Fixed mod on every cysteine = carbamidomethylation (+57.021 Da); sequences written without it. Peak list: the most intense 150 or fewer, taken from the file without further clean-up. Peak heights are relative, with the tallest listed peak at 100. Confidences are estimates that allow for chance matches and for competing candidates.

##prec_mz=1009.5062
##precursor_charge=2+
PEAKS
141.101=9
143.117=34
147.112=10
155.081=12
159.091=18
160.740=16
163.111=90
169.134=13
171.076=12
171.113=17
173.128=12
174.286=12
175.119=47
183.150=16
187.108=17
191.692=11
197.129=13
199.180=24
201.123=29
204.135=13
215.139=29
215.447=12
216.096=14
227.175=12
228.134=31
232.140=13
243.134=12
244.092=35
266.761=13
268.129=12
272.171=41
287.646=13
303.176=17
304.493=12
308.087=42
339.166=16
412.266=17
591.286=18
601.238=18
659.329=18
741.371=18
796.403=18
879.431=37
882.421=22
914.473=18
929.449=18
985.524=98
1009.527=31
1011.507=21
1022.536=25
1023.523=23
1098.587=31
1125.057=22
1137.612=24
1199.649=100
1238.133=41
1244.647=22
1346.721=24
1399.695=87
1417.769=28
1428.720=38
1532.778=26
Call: ENLEDAFTIAETELGIPR
Assignment confidence: high, 90%
Alternatives: none found
Molecular formula: C88H140N22O32
Matched intensity: 33%
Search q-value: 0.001
Protein: Nesprin-1 (SYNE1, Q8NF91)
Protein positions: 237-254
Stretches of unproven order: E1-N2, L3-E4, E11-I16
Ions assigned: [(175.119, "y1"), (216.096, "a2"), (244.092, "b2"), (272.171, "y2"), (339.166, "b3-18"), (601.238, "b5"), (879.431, "y16-17^2"), (914.473, "y8"), (985.524, "y9"), (1098.587, "y10"), (1199.649, "y11"), (1346.721, "y12"), (1417.769, "y13"), (1532.778, "y14")]

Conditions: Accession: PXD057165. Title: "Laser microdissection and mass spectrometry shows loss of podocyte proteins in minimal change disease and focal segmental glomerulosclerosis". Sample: Homo sapiens. Conditions of this sample: material: kidney glomeruli (laser-microdissected, FFPE biopsy); clinical group: minimal change disease. Proteins were digested with trypsin. What were the spectra measured on? Q Exactive.